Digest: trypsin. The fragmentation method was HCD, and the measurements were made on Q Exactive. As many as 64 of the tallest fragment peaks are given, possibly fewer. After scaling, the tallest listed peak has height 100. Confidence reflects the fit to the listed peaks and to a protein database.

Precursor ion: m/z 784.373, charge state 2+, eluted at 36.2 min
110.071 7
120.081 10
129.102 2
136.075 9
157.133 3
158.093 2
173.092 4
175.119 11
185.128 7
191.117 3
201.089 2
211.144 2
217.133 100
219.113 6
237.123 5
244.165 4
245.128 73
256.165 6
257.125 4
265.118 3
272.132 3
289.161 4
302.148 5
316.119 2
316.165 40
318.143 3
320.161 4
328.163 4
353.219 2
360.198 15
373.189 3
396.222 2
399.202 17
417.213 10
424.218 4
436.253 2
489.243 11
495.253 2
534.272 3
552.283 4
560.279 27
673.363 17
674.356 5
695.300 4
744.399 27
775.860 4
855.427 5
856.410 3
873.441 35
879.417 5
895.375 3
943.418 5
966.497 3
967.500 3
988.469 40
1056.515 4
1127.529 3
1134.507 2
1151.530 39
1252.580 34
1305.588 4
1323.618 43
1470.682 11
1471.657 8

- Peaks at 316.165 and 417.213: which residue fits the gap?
  They sit 101.048 apart, and that matches threonine (T) (residue mass 101.048).

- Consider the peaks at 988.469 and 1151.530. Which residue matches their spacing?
  Delta = 163.061; match: tyrosine (Y) (residue mass 163.063).

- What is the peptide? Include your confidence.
  PFATYDEAIAEANR (confidence 99%)

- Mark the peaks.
  175.119 [y1] | 289.161 [y2] | 360.198 [y3] | 489.243 [y4] | 560.279 [y5] | 673.363 [y6] | 744.399 [y7] | 873.441 [y8] | 988.469 [y9] | 1151.530 [y10] | 1252.580 [y11] | 1323.618 [y12] | 1470.682 [y13] | 245.128 [b2] | 316.165 [b3] | 417.213 [b4] | 695.300 [b6] | 895.375 [b8] | 158.093 [y1-NH3] | 272.132 [y2-NH3] | 855.427 [y8-H2O] | 856.410 [y8-NH3] | 1134.507 [y10-NH3] | 399.202 [b4-H2O] | 217.133 [a2] | 775.860 [prec-NH3++] | 157.133 [AI-CO internal] | 173.092 [AT internal] | 185.128 [AI internal] | 191.117 [FA-CO internal] | 201.089 [EA internal] | 219.113 [FA internal] | 237.123 [TY-CO internal] | 256.165 [AIA internal] | 265.118 [TY internal] | 302.148 [FAT-H2O internal] | 320.161 [FAT internal] | 120.081 [F immonium] | 136.075 [Y immonium]

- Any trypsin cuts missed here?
  None present.